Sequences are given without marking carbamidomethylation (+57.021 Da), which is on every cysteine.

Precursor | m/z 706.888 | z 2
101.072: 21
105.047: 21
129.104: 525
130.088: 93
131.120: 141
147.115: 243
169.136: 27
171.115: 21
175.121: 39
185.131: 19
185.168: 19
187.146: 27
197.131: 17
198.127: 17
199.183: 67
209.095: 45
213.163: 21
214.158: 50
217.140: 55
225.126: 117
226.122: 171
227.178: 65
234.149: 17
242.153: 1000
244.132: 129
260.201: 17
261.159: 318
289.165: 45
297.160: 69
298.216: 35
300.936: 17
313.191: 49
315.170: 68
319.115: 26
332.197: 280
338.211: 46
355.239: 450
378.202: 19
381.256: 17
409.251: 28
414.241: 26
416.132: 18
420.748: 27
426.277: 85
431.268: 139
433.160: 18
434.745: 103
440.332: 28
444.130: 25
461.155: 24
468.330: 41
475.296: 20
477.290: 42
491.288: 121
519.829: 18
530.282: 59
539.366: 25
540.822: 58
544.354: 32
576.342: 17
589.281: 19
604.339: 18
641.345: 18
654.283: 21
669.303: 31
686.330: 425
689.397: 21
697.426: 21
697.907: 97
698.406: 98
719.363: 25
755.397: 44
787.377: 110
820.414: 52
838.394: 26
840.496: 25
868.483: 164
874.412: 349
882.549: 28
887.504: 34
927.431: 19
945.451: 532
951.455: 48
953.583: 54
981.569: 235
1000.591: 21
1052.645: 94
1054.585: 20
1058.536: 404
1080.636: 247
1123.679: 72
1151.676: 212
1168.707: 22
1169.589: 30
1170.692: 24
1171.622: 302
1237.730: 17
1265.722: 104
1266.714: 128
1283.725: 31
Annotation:
* 101.07 = imm Q
* 175.12 = y1
* 185.13 = internal IA
* 199.18 = internal II-CO
* 214.16 = a2
* 225.13 = b2-NH3
* 227.18 = internal II
* 242.15 = b2
* 289.17 = y2
* 298.22 = internal IIA
* 338.21 = b3-NH3
* 355.24 = b3
* 426.28 = internal QIIA
* 539.37 = b5
* 589.28 = y5
* 641.35 = y12-H2O^2
* 669.30 = y6-NH3
* 686.33 = y6
* 787.38 = y7
* 874.41 = y8
* 945.45 = y9
* 1058.54 = y10
* 1171.62 = y11
Candidate: LQIIASTPGNENR
Estimated confidence: confident
Other contenders: none found
Monoisotopic mass: 1411.7419 Da; Explained intensity: 44%; Bonds covered: 9 of 12; From protein: Mannose-6-phosphate isomerase (manA, A0A7Z8D3J7); Protein positions: 308-320; Protein's organism: Carnobacterium divergens; Measured neutral mass: 1411.761 Da; Order not shown by the fragments: L1-Q2, G9-E11

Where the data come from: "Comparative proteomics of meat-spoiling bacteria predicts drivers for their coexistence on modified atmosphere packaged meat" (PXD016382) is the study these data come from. Conditions of this sample: material: bacterial cells; medium: meat simulation medium; time: exponential growth phase. The protein sample was treated with trypsin for digestion. Instrument and fragmentation method: Q Exactive HF-X, HCD.